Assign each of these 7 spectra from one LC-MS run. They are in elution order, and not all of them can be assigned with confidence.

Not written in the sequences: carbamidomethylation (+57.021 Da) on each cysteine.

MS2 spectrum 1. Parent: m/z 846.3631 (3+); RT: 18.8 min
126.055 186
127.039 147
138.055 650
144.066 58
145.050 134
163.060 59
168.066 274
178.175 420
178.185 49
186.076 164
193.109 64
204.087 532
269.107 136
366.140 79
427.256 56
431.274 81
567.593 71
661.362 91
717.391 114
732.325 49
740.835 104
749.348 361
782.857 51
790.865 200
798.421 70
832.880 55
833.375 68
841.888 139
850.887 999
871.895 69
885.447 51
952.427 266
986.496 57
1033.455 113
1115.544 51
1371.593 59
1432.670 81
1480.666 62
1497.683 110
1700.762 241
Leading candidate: HMNETSHTQGSLR with an N-glycan of about 1038 Da, composition not settled, taking the precursor as the M+1 isotope peak (prob. 90%)
Measured neutral mass: 2536.067 Da
Assigned peaks:
Y1²⁺ 850.89
ox HexNAc fragment 138.06
ox HexNAc 204.09
Y0²⁺ 749.35
ox HexNAc-2H2O 168.07
Y2²⁺ 952.43
Y1 1700.76
ox HexNAc-H2O 186.08
b2 269.11
Y3²⁺ 1033.46
Y0 1497.68
y6 661.36
ox HexHexNAc 366.14
Y1³⁺ 567.59
y7 798.42
ox HexNAc fragment 144.07
y9 986.50
y10 1115.54
y8 885.45

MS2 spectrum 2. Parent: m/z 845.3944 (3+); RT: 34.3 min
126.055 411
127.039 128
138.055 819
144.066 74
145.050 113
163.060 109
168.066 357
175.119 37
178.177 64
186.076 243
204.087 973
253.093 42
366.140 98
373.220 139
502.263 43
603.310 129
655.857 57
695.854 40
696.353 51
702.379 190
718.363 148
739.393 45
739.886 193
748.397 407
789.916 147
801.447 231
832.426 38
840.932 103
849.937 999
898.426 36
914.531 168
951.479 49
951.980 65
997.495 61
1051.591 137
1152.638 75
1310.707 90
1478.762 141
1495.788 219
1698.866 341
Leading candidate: AN(HexNAc2Hex3Fuc1)GTTHLVVTEPTR (prob. 90%)
Mods: an N-glycan of composition HexNAc2Hex3Fuc1 on N2 | Formula: C103H172N22O51 | Theoretical neutral mass: 2533.1542 Da | Intensity explained: 76% | Measured neutral mass: 2533.161 Da | Stretches of unproven order: A1-N2, G3-T4, P12-T13
Assigned peaks:
Y1²⁺ 849.94
ox HexNAc 204.09
ox HexNAc fragment 138.06
Y0²⁺ 748.40
ox HexNAc-2H2O 168.07
Y1 1698.87
ox HexNAc-H2O 186.08
y7 801.45
Y0 1495.79
y6 702.38
y8 914.53
y3 373.22
y9 1051.59
y5 603.31
ox HexHexNAc 366.14
y12 1310.71
y10 1152.64
ox HexNAc fragment 144.07
Y2²⁺ isotope 951.98
y12²⁺ 655.86
Y2²⁺ 951.48
y4 502.26
y1 175.12

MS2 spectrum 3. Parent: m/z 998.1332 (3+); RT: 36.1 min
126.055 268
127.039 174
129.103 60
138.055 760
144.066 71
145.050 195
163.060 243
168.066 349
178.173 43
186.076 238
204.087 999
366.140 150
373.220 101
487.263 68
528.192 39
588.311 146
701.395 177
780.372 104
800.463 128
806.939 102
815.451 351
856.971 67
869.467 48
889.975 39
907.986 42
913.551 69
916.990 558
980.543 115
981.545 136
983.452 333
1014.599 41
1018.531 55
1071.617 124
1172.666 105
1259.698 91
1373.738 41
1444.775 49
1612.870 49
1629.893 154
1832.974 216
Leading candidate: GKAN(HexNAc2Hex5Fuc1)STGTLVITNPTR (prob. 90%)
Mods: an N-glycan of composition HexNAc2Hex5Fuc1 on N4 | Formula: C120H206N24O63 | Theoretical neutral mass: 2991.3654 Da | Intensity explained: 72% | Organism: Mus musculus | Measured neutral mass: 2991.378 Da | Stretches of unproven order: G1-K2, P14-R16
Assigned peaks:
ox HexNAc 204.09
ox HexNAc fragment 138.06
Y1²⁺ 916.99
Y0²⁺ 815.45
ox HexNAc-2H2O 168.07
ox HexNAc-H2O 186.08
Y1 1832.97
y6 701.40
Y0 1629.89
ox HexHexNAc 366.14
y5 588.31
y7 800.46
y10 1071.62
y11 1172.67
y3 373.22
y12 1259.70
ox HexNAc fragment 144.07
y8 913.55
y4 487.26
Y2²⁺ 1018.53
y14 1444.78
y9 1014.60
y13 1373.74
ox Hex2HexNAc 528.19

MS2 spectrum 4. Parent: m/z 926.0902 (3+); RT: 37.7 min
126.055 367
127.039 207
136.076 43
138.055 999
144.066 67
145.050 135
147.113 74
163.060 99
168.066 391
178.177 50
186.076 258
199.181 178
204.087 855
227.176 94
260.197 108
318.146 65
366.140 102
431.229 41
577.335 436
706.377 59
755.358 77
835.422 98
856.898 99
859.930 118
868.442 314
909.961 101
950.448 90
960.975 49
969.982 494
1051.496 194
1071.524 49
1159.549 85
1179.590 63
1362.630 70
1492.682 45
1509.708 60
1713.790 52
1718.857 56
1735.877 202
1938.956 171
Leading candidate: IISENKTDEEPGYIK carrying about 1038 Da of N-glycan of unsettled composition, taking the precursor as the M+2 isotope peak (prob. 90%)
Measured neutral mass: 2775.249 Da
Assigned peaks:
ox HexNAc fragment 138.06
ox HexNAc 204.09
Y1²⁺ 969.98
y5 577.34
ox HexNAc-2H2O 168.07
Y0²⁺ 868.44
ox HexNAc-H2O 186.08
Y0 1735.88
y9 1051.50
a2 199.18
Y1 1938.96
y2 260.20
ox HexHexNAc 366.14
y7 835.42
b2 227.18
y8 950.45
b10 1159.55
y13²⁺ 755.36
y1 147.11
ox HexNAc fragment 144.07
internal PGY 318.15
y10 1179.59
y13 1509.71
y6 706.38
Y2²⁺ 1071.52
y13-NH3 1492.68
imm Y 136.08
internal PGYI 431.23

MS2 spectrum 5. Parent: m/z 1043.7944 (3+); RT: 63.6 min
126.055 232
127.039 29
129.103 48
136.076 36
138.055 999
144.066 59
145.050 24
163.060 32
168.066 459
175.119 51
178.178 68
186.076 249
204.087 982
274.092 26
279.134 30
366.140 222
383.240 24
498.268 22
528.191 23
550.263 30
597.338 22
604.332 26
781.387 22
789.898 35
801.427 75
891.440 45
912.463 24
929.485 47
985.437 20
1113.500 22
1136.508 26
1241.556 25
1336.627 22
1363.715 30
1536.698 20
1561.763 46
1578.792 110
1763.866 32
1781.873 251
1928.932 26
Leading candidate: TNSSFIQGFVDHVK carrying about 1550 Da of N-glycan of unsettled composition, taking the precursor as the M+1 isotope peak (prob. 90%)
Measured neutral mass: 3128.361 Da
Assigned peaks:
ox HexNAc fragment 138.06
ox HexNAc 204.09
ox HexNAc-2H2O 168.07
Y1 1781.87
ox HexNAc-H2O 186.08
ox HexHexNAc 366.14
Y0 1578.79
y7 801.43
ox HexNAc fragment 144.07
y1-H2O 129.10
y8 929.49
Y1²⁺ 891.44
Y0²⁺ 789.90
y12 1363.72
y3 383.24
y8-NH3 912.46
ox Hex2HexNAc 528.19
y4 498.27
y5 597.34

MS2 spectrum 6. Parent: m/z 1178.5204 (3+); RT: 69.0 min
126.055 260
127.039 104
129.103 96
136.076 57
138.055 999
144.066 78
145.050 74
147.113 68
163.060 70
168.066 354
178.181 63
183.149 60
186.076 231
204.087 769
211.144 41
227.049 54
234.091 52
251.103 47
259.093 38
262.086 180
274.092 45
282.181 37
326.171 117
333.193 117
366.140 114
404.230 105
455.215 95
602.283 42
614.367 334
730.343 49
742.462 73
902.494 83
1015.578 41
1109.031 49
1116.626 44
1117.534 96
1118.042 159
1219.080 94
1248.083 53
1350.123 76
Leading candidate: no peptide assigned
Measured neutral mass: 3532.539 Da

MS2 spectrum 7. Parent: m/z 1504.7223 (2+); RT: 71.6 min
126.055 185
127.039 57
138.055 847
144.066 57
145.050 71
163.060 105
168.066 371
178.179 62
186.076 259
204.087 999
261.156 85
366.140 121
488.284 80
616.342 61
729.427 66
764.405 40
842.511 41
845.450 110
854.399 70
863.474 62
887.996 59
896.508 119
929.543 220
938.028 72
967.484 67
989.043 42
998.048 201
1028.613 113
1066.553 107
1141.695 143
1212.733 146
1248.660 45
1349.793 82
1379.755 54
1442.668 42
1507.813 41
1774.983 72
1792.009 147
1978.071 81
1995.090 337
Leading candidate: IN(HexNAc2Hex5)NTHALVSLLQNLNK (prob. 90%)
Mods: an N-glycan of composition HexNAc2Hex5 on N2 | Formula: C124H210N26O59 | Theoretical neutral mass: 3007.4231 Da | Intensity explained: 77% | Measured neutral mass: 3007.430 Da | Stretches of unproven order: I1-T4, N13-L14, N15-K16
Assigned peaks:
ox HexNAc 204.09
ox HexNAc fragment 138.06
ox HexNAc-2H2O 168.07
Y1 1995.09
ox HexNAc-H2O 186.08
y8 929.54
Y1²⁺ 998.05
Y0 1792.01
y11 1212.73
y10 1141.70
ox HexHexNAc 366.14
Y0²⁺ 896.51
y9 1028.61
y2 261.16
y12 1349.79
y4 488.28
y6 729.43
b8 863.47
y5 616.34
ox HexNAc fragment 144.07
y7 842.51
b7 764.41

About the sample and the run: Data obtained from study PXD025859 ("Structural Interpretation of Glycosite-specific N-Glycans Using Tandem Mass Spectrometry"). The study develops StrucGP, an algorithm for interpreting site-specific N-glycan structures on intact glycopeptides from tandem mass spectra. Intact glycopeptides from mouse brain, Drosophila cells and a mixture of four standard glycoproteins were analysed, using different combinations of desalting and enrichment columns and exoglycosidase digestions (sialidase, fucosidase, hexosaminidase, galactosidase) to validate the structure assignments. Recorded for this sample: organism: Mus musculus; material: brain; treatment: hexosaminidase. Proteolytic enzyme: trypsin. Precursors were fragmented using HCD; instrument: Orbitrap Fusion Lumos.